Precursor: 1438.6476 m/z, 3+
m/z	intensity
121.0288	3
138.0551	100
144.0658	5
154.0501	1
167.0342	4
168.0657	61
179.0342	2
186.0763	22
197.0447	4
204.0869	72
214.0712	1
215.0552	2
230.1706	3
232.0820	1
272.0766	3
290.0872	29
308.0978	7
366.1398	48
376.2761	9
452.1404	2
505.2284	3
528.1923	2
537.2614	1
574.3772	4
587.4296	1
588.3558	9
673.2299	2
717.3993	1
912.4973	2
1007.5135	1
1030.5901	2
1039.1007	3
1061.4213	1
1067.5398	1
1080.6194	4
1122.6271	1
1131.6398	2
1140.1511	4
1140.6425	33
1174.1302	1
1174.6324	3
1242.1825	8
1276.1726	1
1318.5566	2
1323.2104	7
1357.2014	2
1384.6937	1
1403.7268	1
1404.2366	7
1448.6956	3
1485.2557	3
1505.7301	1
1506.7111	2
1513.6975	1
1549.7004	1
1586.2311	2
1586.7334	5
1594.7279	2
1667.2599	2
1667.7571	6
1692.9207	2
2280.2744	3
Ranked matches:
1. [TMT6plex]-K[TMT6plex]ITAN[Glycan:HexNAc4Hex5NeuGc2]STWEPDK[TMT6plex] | 90%
Modifications: a TMT 6/10/11-plex tag on the N-terminus, a TMT 6/10/11-plex tag on K1, an N-glycan of composition HexNAc4Hex5NeuGc2 on N5 and a TMT 6/10/11-plex tag on K12
Elemental formula: C169[13C]12H292N25[15N]3O90
Calculated monoisotopic mass: 4312.9447 Da
Precursor mass error: -5.5 ppm
Matched intensity: 83%
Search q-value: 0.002
Precursor neutral mass: 4312.921 Da
Fragment annotation: 138.0551 = HexNAc fragment oxonium, 144.0658 = HexNAc fragment oxonium, 168.0657 = HexNAc-2H2O oxonium, 186.0763 = HexNAc-H2O oxonium, 204.0869 = HexNAc oxonium, 230.1706 = whole tag, 290.0872 = NeuGc-H2O oxonium, 308.0978 = NeuGc oxonium, 366.1398 = HexHexNAc oxonium, 376.2761 = y1+, 528.1923 = Hex2HexNAc oxonium, 587.4296 = b1+, 588.3558 = y3+, 717.3993 = y4+, 1039.1007 = Y0++, 1140.6425 = Y1++, 1242.1825 = Y2++, 1323.2104 = Y3++, 1404.2366 = Y4++, 1485.2557 = Y5++, 2280.2744 = Y1+

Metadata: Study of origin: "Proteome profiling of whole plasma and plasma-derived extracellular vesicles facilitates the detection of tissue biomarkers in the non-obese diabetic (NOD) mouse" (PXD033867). Source species: Mus musculus. Plasma from pre-diabetic NOD mice (a type 1 diabetes model) was profiled as whole depleted plasma and as plasma-derived extracellular vesicle fractions. The aim was to test whether parallel analysis increases proteome depth and helps find tissue-enriched proteins. The sample: strain: NOD; fraction: HiRIEF fraction 02. The sample was digested using trypsin. Note that the data were acquired on Q Exactive HF with HCD fragmentation.